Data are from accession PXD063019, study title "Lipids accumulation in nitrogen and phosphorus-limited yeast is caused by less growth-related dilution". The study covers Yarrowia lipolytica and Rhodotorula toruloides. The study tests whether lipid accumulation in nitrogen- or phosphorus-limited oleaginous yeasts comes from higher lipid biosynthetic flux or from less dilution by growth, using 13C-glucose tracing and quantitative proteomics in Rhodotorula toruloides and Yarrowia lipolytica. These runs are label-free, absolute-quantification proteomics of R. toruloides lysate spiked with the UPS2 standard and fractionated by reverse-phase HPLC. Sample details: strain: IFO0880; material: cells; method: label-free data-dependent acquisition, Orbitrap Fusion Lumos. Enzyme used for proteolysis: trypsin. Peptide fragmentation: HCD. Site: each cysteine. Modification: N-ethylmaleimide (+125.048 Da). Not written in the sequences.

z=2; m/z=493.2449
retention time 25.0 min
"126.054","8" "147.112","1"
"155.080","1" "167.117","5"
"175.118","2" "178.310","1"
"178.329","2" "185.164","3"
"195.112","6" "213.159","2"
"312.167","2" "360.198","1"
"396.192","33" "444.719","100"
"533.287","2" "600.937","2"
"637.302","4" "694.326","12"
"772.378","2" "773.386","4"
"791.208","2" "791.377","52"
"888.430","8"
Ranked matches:
#1 PPPGGGYGGAR [secure]
Modified residues: none
Formula: C43H64N14O13
Precursor mass error: -2.5 ppm
Explained intensity: 88%
Bond coverage: 6 of 10
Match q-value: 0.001
Precursor neutral mass: 984.475 Da
Order not shown by the fragments: G5-Y7, G8-A10
Matched peaks: 444.719 (y10^2) | 791.377 (y9) | 396.192 (y9^2) | 694.326 (y8) | 888.430 (y10) | 195.112 (b2) | 167.117 (a2) | 637.302 (y7) | 175.118 (y1) | 360.198 (y4) | 155.080 (internal-PG)